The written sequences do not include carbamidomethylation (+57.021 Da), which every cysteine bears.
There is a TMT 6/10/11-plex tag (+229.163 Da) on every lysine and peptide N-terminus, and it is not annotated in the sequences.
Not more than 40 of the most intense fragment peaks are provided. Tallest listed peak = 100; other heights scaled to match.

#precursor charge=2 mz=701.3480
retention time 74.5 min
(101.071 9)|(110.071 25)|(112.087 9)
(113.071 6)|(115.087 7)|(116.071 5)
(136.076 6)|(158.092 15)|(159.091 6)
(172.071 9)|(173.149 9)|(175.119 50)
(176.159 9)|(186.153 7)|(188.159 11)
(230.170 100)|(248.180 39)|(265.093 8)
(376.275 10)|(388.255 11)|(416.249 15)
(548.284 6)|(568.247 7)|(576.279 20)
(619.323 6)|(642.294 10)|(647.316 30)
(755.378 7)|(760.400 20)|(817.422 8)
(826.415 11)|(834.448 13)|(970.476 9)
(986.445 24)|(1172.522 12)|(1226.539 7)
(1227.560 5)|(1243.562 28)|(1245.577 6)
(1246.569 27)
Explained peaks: 101.07 = imm. Q; 110.07 = imm. H; 112.09 = imm. R-NH3; 158.09 = y1-NH3; 159.09 = imm. W; 175.12 = y1; 230.17 = tag ion; 388.26 = a1; 416.25 = b1; 548.28 = a2; 568.25 = y4-NH3; 576.28 = b2; 619.32 = a3; 642.29 = y5; 647.32 = b3; 755.38 = y6; 760.40 = b4; 817.42 = b5; 826.42 = y7; 970.48 = b6; 986.45 = y8
Top candidate: WCAIGH[+15.9949]QER (strong, 90%)
Elemental formula: C57[13C]4H93N18[15N]O17S
Explained intensity: 64%
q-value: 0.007
Protein's organism: Bos taurus
Measured neutral mass: 1400.681 Da

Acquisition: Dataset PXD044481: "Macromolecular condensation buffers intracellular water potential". Species sampled: Mus musculus. Experimental condition: material: primary lung fibroblasts; tmt channels: control, hypoosmotic, hyperosmotic, low temperature, high temperature (duplicates) mixed in one run. Digestion of the proteins employed trypsin. Measured on Q Exactive (HCD).